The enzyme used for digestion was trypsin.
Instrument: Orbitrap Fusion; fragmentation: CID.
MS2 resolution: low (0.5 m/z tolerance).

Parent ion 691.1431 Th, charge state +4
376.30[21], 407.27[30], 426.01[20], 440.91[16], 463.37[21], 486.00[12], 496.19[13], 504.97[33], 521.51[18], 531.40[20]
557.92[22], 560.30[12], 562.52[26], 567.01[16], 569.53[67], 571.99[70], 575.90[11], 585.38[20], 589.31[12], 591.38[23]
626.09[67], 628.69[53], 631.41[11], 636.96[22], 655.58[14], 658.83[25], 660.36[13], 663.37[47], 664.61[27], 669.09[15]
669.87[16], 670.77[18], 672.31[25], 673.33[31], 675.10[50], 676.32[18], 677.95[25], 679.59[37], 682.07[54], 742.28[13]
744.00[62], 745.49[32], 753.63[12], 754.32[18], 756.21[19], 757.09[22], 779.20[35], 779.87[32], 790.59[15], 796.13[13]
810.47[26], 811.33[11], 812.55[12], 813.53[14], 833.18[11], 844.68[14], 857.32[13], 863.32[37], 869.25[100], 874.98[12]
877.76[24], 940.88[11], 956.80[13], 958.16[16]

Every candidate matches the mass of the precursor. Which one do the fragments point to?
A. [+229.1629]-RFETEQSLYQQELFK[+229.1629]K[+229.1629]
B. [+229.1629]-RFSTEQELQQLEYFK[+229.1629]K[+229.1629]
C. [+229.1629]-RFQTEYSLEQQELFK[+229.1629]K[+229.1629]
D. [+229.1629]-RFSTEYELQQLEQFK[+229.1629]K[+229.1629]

Candidate D: [+229.1629]-RFSTEYELQQLEQFK[+229.1629]K[+229.1629]. b and y ion matches: 6 for A, 7 for B, 9 for C and 17 for D.

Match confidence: very high, 99%
Explained peaks: y1+ (376.30), b5++ (426.01), y5++ (569.53), b7++ (571.99), y6++ (626.09), b8++ (628.69), y14+++ (744.00), y9++ (810.47), y10++ (874.98), b12++ (877.76), y11++ (956.80)